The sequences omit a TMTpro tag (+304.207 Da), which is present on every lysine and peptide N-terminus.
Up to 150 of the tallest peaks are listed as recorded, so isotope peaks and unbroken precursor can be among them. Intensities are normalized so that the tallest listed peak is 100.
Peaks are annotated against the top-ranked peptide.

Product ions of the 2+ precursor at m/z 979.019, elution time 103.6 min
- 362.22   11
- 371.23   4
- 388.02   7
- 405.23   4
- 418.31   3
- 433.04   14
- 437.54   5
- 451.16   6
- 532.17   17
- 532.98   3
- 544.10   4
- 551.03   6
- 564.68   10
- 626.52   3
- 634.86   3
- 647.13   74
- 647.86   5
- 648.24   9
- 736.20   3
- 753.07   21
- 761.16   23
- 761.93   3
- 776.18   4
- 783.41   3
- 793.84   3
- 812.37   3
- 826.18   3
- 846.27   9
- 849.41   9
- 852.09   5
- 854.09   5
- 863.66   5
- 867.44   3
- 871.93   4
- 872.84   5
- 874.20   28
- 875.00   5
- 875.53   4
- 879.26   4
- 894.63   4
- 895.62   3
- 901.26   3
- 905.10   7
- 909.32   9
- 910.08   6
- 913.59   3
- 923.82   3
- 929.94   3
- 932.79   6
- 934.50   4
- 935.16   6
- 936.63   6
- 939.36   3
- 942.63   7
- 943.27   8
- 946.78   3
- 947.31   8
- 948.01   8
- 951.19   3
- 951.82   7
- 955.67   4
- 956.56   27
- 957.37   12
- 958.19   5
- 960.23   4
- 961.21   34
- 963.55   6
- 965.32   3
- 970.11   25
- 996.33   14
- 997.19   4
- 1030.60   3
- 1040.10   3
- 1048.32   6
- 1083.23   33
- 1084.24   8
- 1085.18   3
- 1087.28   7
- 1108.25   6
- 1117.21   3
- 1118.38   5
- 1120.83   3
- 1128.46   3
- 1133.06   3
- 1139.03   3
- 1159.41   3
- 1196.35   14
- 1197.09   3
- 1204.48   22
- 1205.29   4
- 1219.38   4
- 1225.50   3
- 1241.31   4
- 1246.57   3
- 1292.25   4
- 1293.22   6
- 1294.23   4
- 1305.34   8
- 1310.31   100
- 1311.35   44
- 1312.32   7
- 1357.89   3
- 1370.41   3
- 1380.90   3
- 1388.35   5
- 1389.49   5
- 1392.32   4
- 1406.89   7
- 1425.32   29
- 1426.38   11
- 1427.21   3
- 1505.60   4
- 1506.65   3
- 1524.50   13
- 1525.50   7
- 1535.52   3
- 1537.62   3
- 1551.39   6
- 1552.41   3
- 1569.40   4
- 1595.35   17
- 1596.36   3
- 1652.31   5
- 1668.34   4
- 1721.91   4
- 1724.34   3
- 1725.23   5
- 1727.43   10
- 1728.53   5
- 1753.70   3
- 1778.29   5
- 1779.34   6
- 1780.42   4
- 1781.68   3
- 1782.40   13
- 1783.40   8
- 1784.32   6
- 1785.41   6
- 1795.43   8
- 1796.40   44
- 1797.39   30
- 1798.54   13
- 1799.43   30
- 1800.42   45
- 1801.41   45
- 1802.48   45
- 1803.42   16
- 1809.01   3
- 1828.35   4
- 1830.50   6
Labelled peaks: 1310.31: y12; 647.13: b4; 1311.35: y12 isotope; 961.21: b7; 1083.23: y10; 1425.32: y13; 874.20: b6; 761.16: b5; 1204.48: b10; 753.07: y6; 1595.35: y15; 532.17: b3; 433.04: b2; 1196.35: y11; 996.33: y9; 1524.50: y14; 1426.38: y13 isotope; 362.22: b1; 909.32: y8; 846.27: a6; 943.27: b7-H2O; 1305.34: b11; 1084.24: y10 isotope; 388.02: y3; 1525.50: y14 isotope; 1087.28: b9-H2O; 1048.32: b8; 551.03: y4; 875.00: b6 isotope; 852.09: y7; 997.19: y9 isotope; 1205.29: b10 isotope; 1569.40: b13; 1596.36: y15 isotope
Proposed peptide: GAVDNLSSGVTTYVNR, 99%
PTMs: only the fixed ones
Backbone bonds with an ion: 13 of 15
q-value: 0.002
Measured neutral mass: 1956.023 Da
Order not shown by the fragments: V14-R16

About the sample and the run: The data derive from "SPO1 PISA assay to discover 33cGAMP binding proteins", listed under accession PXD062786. Sampled organism(s): Bacillus phage SPO1. The sample: material: phage-infected cell lysate; extract: soluble protein after heat treatment (PISA); multiplexed conditions: buffer control, 3′3′-cGAMP 200 µM, 3′3′-cGG 200 µM; heat gradient 48–58 °C. Proteolysis was carried out with trypsin. These are CID spectra acquired on Orbitrap Eclipse. Fragment masses are of low resolution, good to about 0.5 m/z.